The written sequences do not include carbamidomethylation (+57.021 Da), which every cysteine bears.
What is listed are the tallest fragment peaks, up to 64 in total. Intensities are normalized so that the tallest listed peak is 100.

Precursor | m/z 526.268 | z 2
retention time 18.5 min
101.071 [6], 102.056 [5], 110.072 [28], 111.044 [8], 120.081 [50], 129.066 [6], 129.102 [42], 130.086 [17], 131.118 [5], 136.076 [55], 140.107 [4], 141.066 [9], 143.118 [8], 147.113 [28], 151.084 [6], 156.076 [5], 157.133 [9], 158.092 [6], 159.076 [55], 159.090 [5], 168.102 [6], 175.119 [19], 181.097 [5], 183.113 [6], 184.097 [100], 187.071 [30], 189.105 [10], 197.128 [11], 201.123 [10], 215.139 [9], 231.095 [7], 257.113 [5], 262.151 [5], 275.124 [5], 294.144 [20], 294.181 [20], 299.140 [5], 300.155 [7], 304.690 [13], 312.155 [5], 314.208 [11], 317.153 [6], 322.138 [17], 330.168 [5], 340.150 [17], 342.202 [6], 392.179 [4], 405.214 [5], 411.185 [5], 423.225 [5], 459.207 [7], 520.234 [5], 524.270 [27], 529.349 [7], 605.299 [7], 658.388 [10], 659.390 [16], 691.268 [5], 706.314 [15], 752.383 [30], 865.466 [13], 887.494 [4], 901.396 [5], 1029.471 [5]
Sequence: DALK[Succinyl]TEFK
Chance of being right: 0.99
Modified residues: succinylation on K4; Share of listed intensity explained: 38%; Backbone bonds with an ion: 6 of 7; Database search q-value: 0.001; From protein: ATP synthase F(1) complex subunit epsilon, mitochondrial (Atp5f1e, P56382); Precursor neutral mass: 1050.521 Da
Peak identities:
147.113	y1
294.181	y2
423.225	y3
524.270	y4
752.383	y5
865.466	y6
187.071	b2
300.155	b3
129.102	y1-H2O
130.086	y1-NH3
405.214	y3-H2O
159.076	a2
459.207	internal K[Succinyl]TE
102.056	imm(E)
120.081	imm(F)

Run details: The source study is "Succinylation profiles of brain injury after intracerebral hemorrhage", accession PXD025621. The sample under study is from Mus musculus. The study asks how lysine succinylation of brain proteins changes after intracerebral hemorrhage in mice. Hemorrhage was induced by collagenase injection into the left striatum, with saline-injected sham controls. Brain tissue was taken 3 days later for label-free quantitative succinylproteomics, with three biological replicates per group. The sample: strain: C57BL/6; material: brain tissue; treatment: sham (saline injection); time: 3 days after surgery; extract: succinyllysine-enriched peptides. The sample was digested using trypsin. Data were collected with HCD fragmentation on Q Exactive HF.